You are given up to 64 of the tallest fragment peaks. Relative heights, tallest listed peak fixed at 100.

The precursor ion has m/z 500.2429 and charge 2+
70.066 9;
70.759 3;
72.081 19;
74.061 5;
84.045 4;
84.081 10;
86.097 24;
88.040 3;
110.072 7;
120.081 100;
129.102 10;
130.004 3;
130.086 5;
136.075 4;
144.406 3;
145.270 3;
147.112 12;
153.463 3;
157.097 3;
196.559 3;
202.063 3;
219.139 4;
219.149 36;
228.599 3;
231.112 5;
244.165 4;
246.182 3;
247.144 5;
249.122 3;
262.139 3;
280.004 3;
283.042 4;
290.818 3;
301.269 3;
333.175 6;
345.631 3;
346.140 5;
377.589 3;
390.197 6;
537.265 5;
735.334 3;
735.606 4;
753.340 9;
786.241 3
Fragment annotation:
120.08 → imm F
219.15 → a2
72.08 → imm V
147.11 → y1
129.10 → y1-H2O
84.08 → imm K-NH3
753.34 → y7
390.20 → y4
333.18 → y3
231.11 → int TF-H2O
247.14 → b2
74.06 → imm T
130.09 → y1-NH3
537.27 → y5
735.33 → y7-H2O
262.14 → y2
249.12 → int TF
88.04 → imm D
Best match: FVDTFGADK - near certain, 99%
Elemental formula: C46H66N10O15
Theoretical neutral mass: 998.4709 Da
Precursor error: +0.3 ppm
Bond coverage: 6 of 8
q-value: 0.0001
Source protein: Trifunctional enzyme subunit alpha, mitochondrial (HADHA, A0A671Z208)
Residues: 720-728
Precursor neutral mass: 998.471 Da
Residues the ladder does not order: F1-V2, D3-T4

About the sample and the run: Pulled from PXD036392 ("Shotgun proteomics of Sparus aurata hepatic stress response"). Sampled organism(s): Sparus aurata. Sample details: material: liver; trial: overcrowding; time: 54 days. For digestion, trypsin was used. Source instrument: Q Exactive.